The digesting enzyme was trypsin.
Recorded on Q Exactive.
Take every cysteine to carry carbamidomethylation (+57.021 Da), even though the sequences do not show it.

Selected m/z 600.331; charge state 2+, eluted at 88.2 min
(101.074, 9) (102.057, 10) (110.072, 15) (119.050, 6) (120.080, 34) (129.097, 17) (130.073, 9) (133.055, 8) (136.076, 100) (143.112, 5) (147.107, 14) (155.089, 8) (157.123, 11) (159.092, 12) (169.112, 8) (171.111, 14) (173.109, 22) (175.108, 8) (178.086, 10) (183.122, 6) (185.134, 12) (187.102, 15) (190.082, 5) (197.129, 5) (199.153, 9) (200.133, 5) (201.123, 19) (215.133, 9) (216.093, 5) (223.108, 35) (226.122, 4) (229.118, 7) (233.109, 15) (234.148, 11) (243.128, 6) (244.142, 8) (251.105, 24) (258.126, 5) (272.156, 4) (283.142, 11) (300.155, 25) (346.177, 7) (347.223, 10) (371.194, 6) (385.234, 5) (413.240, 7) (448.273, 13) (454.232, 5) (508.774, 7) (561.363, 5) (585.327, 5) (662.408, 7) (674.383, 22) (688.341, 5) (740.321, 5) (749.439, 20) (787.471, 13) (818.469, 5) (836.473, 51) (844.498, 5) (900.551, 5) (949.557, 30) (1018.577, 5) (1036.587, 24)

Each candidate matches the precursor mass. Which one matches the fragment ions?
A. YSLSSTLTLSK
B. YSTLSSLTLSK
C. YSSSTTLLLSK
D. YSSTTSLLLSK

Chosen: A (YSLSSTLTLSK).

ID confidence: confident
Fragment assignments: imm(Y) at 136.076 | y8 at 836.473 | a2 at 223.108 | y9 at 949.557 | b2 at 251.105 | y10 at 1036.587 | y7 at 749.439 | int(SL) at 201.123 | y4 at 448.273 | y2 at 234.148 | y3 at 347.223 | y6 at 662.408 | b3-H2O at 346.177 | y5 at 561.363 | y10-H2O at 1018.577 | y8-H2O at 818.469